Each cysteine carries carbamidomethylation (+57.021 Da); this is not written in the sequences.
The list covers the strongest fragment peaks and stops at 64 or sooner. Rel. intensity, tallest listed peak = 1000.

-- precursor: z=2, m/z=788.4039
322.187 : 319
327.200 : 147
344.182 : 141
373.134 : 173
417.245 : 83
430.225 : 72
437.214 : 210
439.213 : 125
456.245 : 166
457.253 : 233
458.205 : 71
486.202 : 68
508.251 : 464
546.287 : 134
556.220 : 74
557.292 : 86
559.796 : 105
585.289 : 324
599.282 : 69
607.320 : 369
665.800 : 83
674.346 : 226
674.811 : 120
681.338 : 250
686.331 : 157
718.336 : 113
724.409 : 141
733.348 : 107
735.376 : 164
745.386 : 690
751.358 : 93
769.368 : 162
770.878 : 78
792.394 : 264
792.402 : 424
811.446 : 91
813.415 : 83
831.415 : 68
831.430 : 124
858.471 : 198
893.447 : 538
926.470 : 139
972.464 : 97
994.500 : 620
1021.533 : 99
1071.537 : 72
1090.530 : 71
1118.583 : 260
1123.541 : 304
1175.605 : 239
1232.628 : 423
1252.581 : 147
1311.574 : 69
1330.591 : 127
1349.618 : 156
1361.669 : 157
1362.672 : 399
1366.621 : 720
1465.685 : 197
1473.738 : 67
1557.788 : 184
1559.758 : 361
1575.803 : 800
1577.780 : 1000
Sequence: TLEGGPYIAQEAQAK, probability 99%
Error: -0.5 ppm; Share of listed intensity explained: 29%; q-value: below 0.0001; Taxon: Caulobacter vibrioides; Neutral mass: 1574.793 Da
Fragment ions:
| m/z | ion |
|---|---|
| 1575.803 | precursor |
| 745.386 | y7 |
| 1232.628 | y12 |
| 1118.583 | y10 |
| 681.338 | y13^2 |
| 1175.605 | y11 |
| 674.346 | y6 |
| 858.471 | y8 |
| 1361.669 | y13 |
| 344.182 | b3 |
| 546.287 | y5 |
| 831.430 | b8 |
| 718.336 | b7 |
| 559.796 | y10^2 |
| 1021.533 | y9 |
| 813.415 | b8-H2O |
| 417.245 | y4 |

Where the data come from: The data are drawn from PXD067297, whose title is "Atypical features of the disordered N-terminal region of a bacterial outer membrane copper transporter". The analysed material came from Caulobacter vibrioides NA1000. Experimental condition: strain: NA1000; medium: PYE. Cleaved with trypsin. MS instrument: timsTOF Pro.